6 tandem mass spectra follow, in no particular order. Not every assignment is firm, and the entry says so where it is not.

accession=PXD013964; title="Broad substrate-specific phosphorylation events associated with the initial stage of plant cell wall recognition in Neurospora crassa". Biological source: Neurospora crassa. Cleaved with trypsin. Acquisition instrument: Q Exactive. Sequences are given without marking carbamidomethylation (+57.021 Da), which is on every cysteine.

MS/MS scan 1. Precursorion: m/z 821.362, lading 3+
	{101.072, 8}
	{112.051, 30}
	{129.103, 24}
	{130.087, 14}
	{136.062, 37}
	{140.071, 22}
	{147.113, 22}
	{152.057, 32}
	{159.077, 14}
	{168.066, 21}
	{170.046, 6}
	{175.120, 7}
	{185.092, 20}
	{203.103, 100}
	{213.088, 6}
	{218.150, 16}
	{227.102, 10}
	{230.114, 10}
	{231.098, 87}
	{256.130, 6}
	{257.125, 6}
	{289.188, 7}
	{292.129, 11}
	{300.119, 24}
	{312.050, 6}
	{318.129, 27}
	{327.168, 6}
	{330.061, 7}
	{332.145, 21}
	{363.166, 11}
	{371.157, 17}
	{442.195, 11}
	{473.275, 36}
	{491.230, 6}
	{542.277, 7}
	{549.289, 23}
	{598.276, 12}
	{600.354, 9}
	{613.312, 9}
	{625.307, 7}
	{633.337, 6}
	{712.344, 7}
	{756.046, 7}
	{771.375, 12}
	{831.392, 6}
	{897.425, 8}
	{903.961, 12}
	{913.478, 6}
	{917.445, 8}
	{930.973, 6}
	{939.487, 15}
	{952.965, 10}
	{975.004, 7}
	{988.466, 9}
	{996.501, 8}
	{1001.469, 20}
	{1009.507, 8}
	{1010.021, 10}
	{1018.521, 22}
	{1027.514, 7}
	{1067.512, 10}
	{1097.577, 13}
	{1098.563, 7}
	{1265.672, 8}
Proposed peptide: TESAAASGRTS[Phospho]PAPSSGRAS[Phospho]PSAAK
ID confidence: 70%
Could also be: TESAAASGRTS[Phospho]PAPSS[Phospho]GRASPSAAK (prob. 10%); TESAAASGRT[Phospho]SPAPSSGRAS[Phospho]PSAAK (prob. 10%)
From protein: Elongation factor 1-alpha (NCU04790, V5IKU8)
Residues: 240-264
Species: Neurospora crassa
Explained peaks (best match):
129.10: y1-H2O
130.09: y1-NH3
147.11: y1
159.08: int(SA)
185.09: int(PS)
203.10: a2
213.09: b2-H2O
218.15: y2
230.11: int(SAA)
231.10: b2
256.13: int(APS)
289.19: y3
300.12: b3-H2O
318.13: b3
327.17: int(PSAA)
371.16: b4-H2O
442.20: b5-H2O
473.28: y5
549.29: y12-H3PO4++
598.28: y12++
633.34: y14-H3PO4++
831.39: b9
913.48: y10-H3PO4
917.45: y19-H3PO4++
952.97: y20-H3PO4++
988.47: y21-H3PO4++
1001.47: b11-H3PO4
1067.51: y23-H3PO4++
1097.58: y12-H3PO4
1265.67: y14-H3PO4

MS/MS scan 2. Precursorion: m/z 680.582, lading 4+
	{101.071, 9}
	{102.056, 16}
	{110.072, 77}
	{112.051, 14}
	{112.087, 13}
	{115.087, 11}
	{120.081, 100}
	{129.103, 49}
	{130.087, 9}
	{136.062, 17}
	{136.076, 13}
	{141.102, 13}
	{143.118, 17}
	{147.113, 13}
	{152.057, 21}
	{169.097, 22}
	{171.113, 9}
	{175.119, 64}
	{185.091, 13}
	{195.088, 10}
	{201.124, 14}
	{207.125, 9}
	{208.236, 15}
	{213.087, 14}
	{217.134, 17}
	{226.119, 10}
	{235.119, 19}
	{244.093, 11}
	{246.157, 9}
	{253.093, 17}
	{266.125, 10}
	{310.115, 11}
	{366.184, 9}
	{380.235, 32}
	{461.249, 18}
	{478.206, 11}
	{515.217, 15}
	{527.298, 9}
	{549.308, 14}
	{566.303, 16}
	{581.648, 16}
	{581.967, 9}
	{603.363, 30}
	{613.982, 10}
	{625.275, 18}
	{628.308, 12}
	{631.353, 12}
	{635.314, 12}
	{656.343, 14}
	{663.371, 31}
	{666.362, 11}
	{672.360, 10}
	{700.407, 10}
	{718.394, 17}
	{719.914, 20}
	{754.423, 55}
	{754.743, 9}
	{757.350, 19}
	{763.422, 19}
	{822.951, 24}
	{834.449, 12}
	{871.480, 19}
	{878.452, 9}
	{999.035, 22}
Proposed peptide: FPDHGAPASPHS[Phospho]LPRPSGLSGISQAR
ID confidence: 80%
Could also be: FPDHGAPAS[Phospho]PHSLPRPSGLSGISQAR (prob. 10%)
From protein: Autophagy-related protein 13 (NCU04840, Q7S6J5)
Residues: 458-483
Species: Neurospora crassa
Explained peaks (best match):
101.07: immonium Q
110.07: immonium H
112.09: immonium R-NH3
120.08: immonium F
141.10: int(AP-CO)
143.12: int(GL-CO)
169.10: int(AP)
171.11: int(GL)
175.12: y1
185.09: int(SP)
195.09: int(HG)
201.12: int(LS)
207.13: int(PH-CO)
213.09: int(PD)
217.13: a2
226.12: int(GAP)
235.12: int(PH)
246.16: y2
253.09: int(DH)
266.13: int(HGA)
310.12: int(DHG)
461.25: y4
478.21: int(PDHGA)
613.98: y17+++
625.28: b6
631.35: y6
663.37: y13++
718.39: y7
719.91: y14++
754.42: y15-H3PO4++
822.95: y16-H3PO4++
999.04: y20-H3PO4++

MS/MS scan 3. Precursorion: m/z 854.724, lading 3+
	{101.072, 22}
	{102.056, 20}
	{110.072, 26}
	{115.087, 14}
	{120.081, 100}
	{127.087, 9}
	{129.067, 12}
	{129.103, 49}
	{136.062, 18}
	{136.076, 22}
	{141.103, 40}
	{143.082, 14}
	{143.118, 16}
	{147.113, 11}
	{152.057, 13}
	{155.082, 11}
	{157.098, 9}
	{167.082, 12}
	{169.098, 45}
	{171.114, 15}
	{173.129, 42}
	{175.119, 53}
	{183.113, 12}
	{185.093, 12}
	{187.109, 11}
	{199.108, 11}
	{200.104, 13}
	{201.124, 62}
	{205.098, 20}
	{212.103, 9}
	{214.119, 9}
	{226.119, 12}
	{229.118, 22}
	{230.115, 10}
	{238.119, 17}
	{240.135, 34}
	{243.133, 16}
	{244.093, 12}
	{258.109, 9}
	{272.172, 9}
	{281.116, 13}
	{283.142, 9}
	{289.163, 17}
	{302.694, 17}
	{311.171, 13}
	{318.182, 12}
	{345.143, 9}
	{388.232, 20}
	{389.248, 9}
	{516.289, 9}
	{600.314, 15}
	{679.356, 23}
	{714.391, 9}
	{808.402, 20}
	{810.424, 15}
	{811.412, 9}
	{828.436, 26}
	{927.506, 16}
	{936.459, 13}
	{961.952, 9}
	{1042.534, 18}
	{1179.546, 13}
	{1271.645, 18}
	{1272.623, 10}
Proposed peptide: FGLESSSLGM[Oxidation]S[Phospho]VTQDVNTSHTLR
ID confidence: 30%
Could also be: FGLESSS[Phospho]LGM[Oxidation]SVTQDVNTSHTLR (prob. 20%); FGLES[Phospho]SSLGM[Oxidation]SVTQDVNTSHTLR (prob. 20%); FGLESS[Phospho]SLGM[Oxidation]SVTQDVNTSHTLR (prob. 20%)
From protein: Spindle poison sensitivity protein Scp3 (NCU05007, Q7RWD0)
Residues: 263-285
Species: Neurospora crassa
Explained peaks (best match):
101.07: immonium Q
102.06: immonium E
110.07: immonium H
120.08: immonium F
175.12: y1
205.10: b2
318.18: b3
345.14: int(TQD)
389.25: y3
714.39: y6
810.42: y7-H2O
811.41: y7-NH3
828.44: y7
927.51: y8
1042.53: y9
1179.55: y21++
1271.65: y11

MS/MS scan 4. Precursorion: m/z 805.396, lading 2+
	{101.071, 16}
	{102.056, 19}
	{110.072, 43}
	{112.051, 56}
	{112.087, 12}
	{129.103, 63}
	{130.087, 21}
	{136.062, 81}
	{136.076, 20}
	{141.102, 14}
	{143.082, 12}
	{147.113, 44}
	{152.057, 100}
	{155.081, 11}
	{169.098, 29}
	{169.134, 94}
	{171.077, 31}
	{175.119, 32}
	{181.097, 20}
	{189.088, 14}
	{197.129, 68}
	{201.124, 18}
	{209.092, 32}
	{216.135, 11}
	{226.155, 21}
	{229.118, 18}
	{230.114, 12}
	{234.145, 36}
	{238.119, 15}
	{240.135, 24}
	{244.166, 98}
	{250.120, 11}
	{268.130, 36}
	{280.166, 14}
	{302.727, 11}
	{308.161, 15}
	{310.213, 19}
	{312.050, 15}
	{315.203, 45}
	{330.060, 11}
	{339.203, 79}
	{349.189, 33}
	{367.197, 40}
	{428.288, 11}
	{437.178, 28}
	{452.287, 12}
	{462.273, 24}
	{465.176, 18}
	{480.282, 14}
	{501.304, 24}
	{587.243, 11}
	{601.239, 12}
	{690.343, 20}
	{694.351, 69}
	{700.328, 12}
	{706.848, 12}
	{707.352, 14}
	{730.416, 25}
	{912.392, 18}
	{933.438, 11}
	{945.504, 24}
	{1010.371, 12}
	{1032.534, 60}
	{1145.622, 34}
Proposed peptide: ST[Phospho]PVISSQGSGTIAPK
ID confidence: 70%
Could also be: S[Phospho]TPVISSQGSGTIAPK (prob. 30%)
From protein: UBA/TS-N domain-containing protein (NCU03622, Q1K7R1)
Residues: 49-64
Species: Neurospora crassa
Explained peaks (best match):
101.07: immonium Q
129.10: y1-H2O
130.09: y1-NH3
147.11: y1
171.08: b2-H3PO4
226.16: y2-H2O
244.17: y2
268.13: b3-H3PO4
310.21: int(PVI)
315.20: y3
367.20: b4-H3PO4
428.29: y4
437.18: a4
465.18: b4
480.28: b5-H3PO4
730.42: y8
945.50: y10
1032.53: y11
1145.62: y12

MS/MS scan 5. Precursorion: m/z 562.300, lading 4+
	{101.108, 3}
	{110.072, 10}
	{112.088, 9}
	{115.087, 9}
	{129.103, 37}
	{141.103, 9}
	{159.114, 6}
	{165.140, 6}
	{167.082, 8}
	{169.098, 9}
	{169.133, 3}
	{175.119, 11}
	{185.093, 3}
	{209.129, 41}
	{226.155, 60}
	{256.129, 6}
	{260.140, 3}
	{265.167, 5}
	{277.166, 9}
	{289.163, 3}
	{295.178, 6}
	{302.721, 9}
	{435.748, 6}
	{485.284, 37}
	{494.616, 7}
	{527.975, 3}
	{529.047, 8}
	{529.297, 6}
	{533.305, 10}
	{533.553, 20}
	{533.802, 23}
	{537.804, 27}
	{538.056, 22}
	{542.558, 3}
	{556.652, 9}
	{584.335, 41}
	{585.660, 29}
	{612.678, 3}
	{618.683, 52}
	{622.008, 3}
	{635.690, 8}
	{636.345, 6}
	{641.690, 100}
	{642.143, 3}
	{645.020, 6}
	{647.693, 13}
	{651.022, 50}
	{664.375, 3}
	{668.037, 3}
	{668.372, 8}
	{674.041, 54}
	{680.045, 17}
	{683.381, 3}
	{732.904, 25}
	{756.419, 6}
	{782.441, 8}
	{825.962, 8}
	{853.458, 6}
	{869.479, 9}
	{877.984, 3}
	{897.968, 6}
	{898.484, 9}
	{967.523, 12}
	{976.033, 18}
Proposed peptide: KPS[Phospho]VSSVGTRPSIGATRPVGGR
ID confidence: 75%
Could also be: KPSVSS[Phospho]VGTRPSIGATRPVGGR (prob. 10%); KPSVS[Phospho]SVGTRPSIGATRPVGGR (prob. 10%)
From protein: Dynactin, 150 kDa isoform (ro-3, Q01397)
Residues: 204-225
Species: Neurospora crassa
Explained peaks (best match):
101.11: a1
112.09: immonium R-NH3
167.08: int(PS-H2O)
175.12: y1
185.09: int(PS)
209.13: b2-NH3
226.16: b2
289.16: y3
295.18: b3-H3PO4
435.75: y9++
485.28: y5
494.62: y15+++
537.80: prec-H3PO4++++
538.06: prec-H3PO4++++ isotope
556.65: y17+++
584.34: y12++
585.66: y18+++
618.68: y19+++
668.37: b14-H3PO4++
732.90: y15-NH3++
782.44: y16-NH3++
825.96: y17-NH3++
853.46: y9-NH3
869.48: y18-NH3++
877.98: y18++

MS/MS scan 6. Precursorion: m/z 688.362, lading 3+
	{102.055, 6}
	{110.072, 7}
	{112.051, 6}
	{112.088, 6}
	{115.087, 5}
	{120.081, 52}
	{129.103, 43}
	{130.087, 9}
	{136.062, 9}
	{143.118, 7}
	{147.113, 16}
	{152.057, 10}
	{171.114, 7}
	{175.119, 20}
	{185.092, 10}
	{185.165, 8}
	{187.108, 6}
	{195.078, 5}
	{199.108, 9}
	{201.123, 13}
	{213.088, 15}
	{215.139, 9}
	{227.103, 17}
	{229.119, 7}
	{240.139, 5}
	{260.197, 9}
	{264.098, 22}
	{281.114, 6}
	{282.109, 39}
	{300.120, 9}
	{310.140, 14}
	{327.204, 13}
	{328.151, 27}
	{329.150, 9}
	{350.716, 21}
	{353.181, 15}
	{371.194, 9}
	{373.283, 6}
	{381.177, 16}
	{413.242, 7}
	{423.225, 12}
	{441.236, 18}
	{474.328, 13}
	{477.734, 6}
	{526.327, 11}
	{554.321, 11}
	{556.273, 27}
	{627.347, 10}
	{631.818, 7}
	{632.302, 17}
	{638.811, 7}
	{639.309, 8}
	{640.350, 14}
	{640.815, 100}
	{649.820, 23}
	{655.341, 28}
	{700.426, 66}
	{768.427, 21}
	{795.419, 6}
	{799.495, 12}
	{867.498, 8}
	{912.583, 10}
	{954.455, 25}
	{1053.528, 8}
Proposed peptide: [Acetyl]-S[Phospho]TSVPTKNDVLVPETLLK
ID confidence: 35%
Could also be: [Acetyl]-STS[Phospho]VPTKNDVLVPETLLK (prob. 25%); [Acetyl]-ST[Phospho]SVPTKNDVLVPETLLK (prob. 20%); [Acetyl]-STSVPT[Phospho]KNDVLVPETLLK (prob. 15%)
From protein: Large ribosomal subunit protein uL30 (rpl-7, Q7SBD5)
Residues: 2-19
Species: Neurospora crassa
Explained peaks (best match):
102.06: immonium E
129.10: y1-H2O
130.09: y1-NH3
147.11: y1
213.09: b2-H3PO4
260.20: y2
300.12: b3-H3PO4
310.14: int(PET-H2O)
327.20: int(PTK)
328.15: int(PET)
350.72: y6++
373.28: y3
441.24: int(PETL)
474.33: y4
477.73: b9-H3PO4++
554.32: int(PETLL)
556.27: int(PTKND)
655.34: int(PTKNDV)
700.43: y6
799.50: y7
912.58: y8
954.46: b9-H3PO4
1053.53: b10-H3PO4